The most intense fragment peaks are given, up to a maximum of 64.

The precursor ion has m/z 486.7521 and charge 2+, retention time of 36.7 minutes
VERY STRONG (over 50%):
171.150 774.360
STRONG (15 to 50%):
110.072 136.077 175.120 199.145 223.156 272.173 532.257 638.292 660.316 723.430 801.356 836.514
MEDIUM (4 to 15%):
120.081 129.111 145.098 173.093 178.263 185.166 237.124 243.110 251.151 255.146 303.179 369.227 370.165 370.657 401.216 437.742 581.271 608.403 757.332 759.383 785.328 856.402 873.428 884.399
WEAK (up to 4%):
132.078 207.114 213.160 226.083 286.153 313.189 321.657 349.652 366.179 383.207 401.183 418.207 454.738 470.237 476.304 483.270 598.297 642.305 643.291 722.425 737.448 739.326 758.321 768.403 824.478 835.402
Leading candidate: VVNQMEPR
Est. probability: 0.99
Modifications: none
Mass error: +3.9 ppm
Intensity explained: 49%
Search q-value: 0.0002
Species: Rhizobium etli
Assigned peaks:
* 774.360 = y6
* 171.150 = a2
* 272.173 = y2
* 532.257 = y4
* 660.316 = y5
* 199.145 = b2
* 175.120 = y1
* 873.428 = y7
* 757.332 = y6-NH3
* 243.110 = int(NQ)
* 401.216 = y3
* 255.146 = y2-NH3
* 856.402 = y7-NH3
* 313.189 = b3
* 643.291 = y5-NH3
* 321.657 = y5-H2O++
* 383.207 = y3-H2O
* 642.305 = y5-H2O
Another precursor seems to contribute: ATYGYDQR, 2+, precursor 487.22. Ions: b2 173.093, y2 303.179, y3 418.207, y4 581.271, y5 638.292, y6 801.356

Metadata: Sample species: Rhizobium etli CFN 42. The sample: strain: CFN42; material: bacteroids from root nodules; setting: symbiosis with Phaseolus vulgaris; time: 18 days post-inoculation. Peptides were produced with trypsin as the protease. Instrument: LTQ; fragmentation: HCD.